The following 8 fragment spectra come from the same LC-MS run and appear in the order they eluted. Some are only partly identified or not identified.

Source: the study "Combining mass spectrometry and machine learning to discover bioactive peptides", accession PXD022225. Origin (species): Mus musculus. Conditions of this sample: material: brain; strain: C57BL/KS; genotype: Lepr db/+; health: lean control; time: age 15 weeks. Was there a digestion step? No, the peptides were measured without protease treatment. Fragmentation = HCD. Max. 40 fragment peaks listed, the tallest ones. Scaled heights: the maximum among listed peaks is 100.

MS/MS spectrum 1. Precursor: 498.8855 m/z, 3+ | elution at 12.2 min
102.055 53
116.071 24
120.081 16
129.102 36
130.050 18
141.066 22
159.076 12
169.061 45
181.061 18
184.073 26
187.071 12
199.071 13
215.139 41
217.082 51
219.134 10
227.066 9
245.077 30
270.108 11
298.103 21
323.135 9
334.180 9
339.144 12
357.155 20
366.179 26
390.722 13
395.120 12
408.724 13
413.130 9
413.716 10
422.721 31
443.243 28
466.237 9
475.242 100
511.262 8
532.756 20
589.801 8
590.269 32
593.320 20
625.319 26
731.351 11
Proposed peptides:
#1 EGEDDPDRSM(+15.99)KLS (90%)
Calculated monoisotopic mass: 1493.6304 Da | Mass error: +2.9 ppm | Cleavages seen: 5 of 12
Peak labels: 219.134 (y2+), 475.242 (y8++), 532.756 (y9++), 590.269 (y10++), 187.071 (b2+), 443.243 (y8-CH4SO++), 466.237 (y8-H2O++), 169.061 (b2-H2O+), 298.103 (b3-H2O+), 413.130 (b4-H2O+), 102.055 (a1+), 159.076 (a2+), 731.351 (internal-PDRSM(+15.99)K)

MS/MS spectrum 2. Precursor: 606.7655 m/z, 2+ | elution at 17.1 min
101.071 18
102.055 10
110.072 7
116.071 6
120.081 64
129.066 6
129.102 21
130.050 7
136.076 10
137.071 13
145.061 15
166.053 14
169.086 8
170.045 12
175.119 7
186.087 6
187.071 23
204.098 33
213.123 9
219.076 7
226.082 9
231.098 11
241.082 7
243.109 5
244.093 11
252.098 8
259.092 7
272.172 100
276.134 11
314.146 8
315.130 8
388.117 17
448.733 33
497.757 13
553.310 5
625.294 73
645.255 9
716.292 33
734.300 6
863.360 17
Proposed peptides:
#1 EEM(+15.99)KEAFQNA (90%)
Calculated monoisotopic mass: 1211.5129 Da | Mass error: +3.0 ppm | Cleavages seen: 3 of 9
Peak labels: 204.098 (y2+), 259.092 (b2+), 734.300 (b6+), 186.087 (y2-H2O+), 187.071 (y2-NH3+), 314.146 (y3-H2O+), 315.130 (y3-NH3+), 241.082 (b2-H2O+), 388.117 (b3-H2O+), 645.255 (b5-H2O+), 716.292 (b6-H2O+), 863.360 (b7-H2O+), 102.055 (a1+), 231.098 (a2+), 101.071 (imm(Q)), 120.081 (imm(F))

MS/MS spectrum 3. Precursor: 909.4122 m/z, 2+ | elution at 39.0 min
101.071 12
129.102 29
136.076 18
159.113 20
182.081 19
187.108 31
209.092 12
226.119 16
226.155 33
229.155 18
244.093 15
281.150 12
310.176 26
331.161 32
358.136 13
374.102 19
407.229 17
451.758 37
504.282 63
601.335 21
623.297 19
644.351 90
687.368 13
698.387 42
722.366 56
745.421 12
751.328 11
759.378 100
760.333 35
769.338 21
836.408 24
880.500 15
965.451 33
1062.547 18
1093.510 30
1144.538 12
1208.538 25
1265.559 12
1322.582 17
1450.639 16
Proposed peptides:
#1 GYRM(+15.99)VVNEGADGGQSVY (99%)
Calculated monoisotopic mass: 1816.8050 Da | Mass error: +2.7 ppm | Cleavages seen: 11 of 16
Peak labels: 182.081 (y1+), 281.150 (y2+), 623.297 (b5+), 722.366 (b6+), 836.408 (b7+), 965.451 (b8+), 1093.510 (b10+), 1208.538 (b11+), 1265.559 (b12+), 1322.582 (b13+), 1450.639 (b14+), 769.338 (b15++), 1144.538 (b11-CH4SO+), 760.333 (b15-H2O++), 244.093 (internal-GAD), 358.136 (internal-DGGQ), 101.071 (imm(Q)), 136.076 (imm(Y))

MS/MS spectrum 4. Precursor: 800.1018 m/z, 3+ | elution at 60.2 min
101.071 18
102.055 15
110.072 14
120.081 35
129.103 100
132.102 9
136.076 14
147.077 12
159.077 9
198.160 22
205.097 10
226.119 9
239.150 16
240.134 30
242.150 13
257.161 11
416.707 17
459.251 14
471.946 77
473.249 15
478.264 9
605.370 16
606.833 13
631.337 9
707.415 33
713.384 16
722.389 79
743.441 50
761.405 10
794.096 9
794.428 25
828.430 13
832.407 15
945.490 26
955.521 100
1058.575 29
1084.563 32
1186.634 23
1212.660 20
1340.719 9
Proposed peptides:
#1 ASFQRNQLLQKEPDLRLENV (90%)
Calculated monoisotopic mass: 2397.2765 Da | Mass error: +3.0 ppm | Cleavages seen: 8 of 19
Peak labels: 743.441 (y6+), 955.521 (y8+), 478.264 (y8++), 1084.563 (y9+), 1212.660 (y10+), 606.833 (y10++), 1340.719 (y11+), 159.077 (b2+), 832.407 (b7+), 416.707 (b7++), 945.490 (b8+), 473.249 (b8++), 1058.575 (b9+), 1186.634 (b10+), 722.389 (b12++), 828.430 (b14++), 713.384 (b12-H2O++), 794.096 (precursor-H2O+++), 794.428 (precursor-NH3+++), 242.150 (internal-QL), 257.161 (internal-QK), 101.071 (imm(Q)), 102.055 (imm(E)), 120.081 (imm(F))

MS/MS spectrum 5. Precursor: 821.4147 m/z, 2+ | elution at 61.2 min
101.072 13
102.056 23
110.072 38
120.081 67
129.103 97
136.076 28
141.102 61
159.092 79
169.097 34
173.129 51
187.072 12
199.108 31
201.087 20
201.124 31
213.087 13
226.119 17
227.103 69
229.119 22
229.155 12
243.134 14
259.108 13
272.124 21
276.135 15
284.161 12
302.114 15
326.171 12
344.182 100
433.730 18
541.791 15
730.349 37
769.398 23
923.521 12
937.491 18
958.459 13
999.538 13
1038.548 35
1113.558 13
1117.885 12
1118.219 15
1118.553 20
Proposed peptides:
#1 AEALAEVLDPQNRES (90%)
Calculated monoisotopic mass: 1640.8006 Da | Mass error: +8.7 ppm | Cleavages seen: 4 of 14
Peak labels: 730.349 (y6+), 958.459 (y8+), 201.087 (b2+), 272.124 (b3+), 101.072 (imm(Q)), 102.056 (imm(E))

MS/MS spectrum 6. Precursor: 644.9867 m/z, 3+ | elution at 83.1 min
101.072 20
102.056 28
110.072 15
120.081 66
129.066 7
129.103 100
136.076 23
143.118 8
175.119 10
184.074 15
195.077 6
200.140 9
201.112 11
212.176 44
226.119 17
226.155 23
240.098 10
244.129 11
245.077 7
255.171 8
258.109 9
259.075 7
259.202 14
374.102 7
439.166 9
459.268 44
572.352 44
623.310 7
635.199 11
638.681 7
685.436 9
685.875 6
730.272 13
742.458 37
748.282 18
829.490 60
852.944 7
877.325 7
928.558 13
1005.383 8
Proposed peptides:
#1 EM(+15.99)DENLEQVSGIIGNLR (99%)
Calculated monoisotopic mass: 1931.9259 Da | Mass error: +6.4 ppm | Cleavages seen: 10 of 16
Peak labels: 175.119 (y1+), 459.268 (y4+), 572.352 (y5+), 685.436 (y6+), 742.458 (y7+), 829.490 (y8+), 928.558 (y9+), 635.199 (b5+), 748.282 (b6+), 877.325 (b7+), 1005.383 (b8+), 259.075 (b2-H2O+), 374.102 (b3-H2O+), 730.272 (b6-H2O+), 102.056 (a1+), 226.119 (internal-VSG-H2O), 240.098 (internal-EQ-H2O), 244.129 (internal-VSG), 245.077 (internal-DE), 258.109 (internal-EQ), 101.072 (imm(Q))

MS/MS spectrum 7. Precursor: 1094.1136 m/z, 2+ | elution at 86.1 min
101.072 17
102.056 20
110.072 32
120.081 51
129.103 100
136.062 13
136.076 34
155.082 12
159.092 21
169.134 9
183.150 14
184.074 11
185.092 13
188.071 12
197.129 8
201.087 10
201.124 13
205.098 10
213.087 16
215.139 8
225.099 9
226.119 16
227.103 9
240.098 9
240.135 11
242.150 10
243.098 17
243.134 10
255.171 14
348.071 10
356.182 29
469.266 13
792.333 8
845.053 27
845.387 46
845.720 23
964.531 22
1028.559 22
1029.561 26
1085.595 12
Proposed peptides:
#1 (+42.01)-AELIQKKLQGEVEKYQQL (90%)
Calculated monoisotopic mass: 2186.1947 Da | Mass error: +8.2 ppm | Cleavages seen: 5 of 17
Peak labels: 243.098 (b2+), 356.182 (b3+), 469.266 (b4+), 964.531 (b16++), 1028.559 (b17++), 242.150 (y2-H2O+), 243.134 (y2-NH3+), 1085.595 (precursor-NH3++), 101.072 (imm(Q)), 102.056 (imm(E)), 136.076 (imm(Y))

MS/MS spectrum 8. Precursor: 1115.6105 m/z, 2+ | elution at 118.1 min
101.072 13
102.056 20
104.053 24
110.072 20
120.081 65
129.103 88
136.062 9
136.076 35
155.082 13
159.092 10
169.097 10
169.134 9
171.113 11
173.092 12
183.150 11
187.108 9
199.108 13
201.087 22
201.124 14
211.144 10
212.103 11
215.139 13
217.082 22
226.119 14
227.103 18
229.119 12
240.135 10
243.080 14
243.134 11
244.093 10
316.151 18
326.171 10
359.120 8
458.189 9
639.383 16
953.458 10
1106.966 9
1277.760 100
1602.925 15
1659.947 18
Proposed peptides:
#1 VDQDLGPEVPPENVLGALLRV (60%)
Peak labels: 1277.760 (y12+), 639.383 (y12++), 1602.925 (y15+), 1659.947 (y16+), 458.189 (b4+), 953.458 (b9+), 187.108 (a2+), 326.171 (internal-PEV), 359.120 (internal-DQD), 101.072 (imm(Q)), 102.056 (imm(E))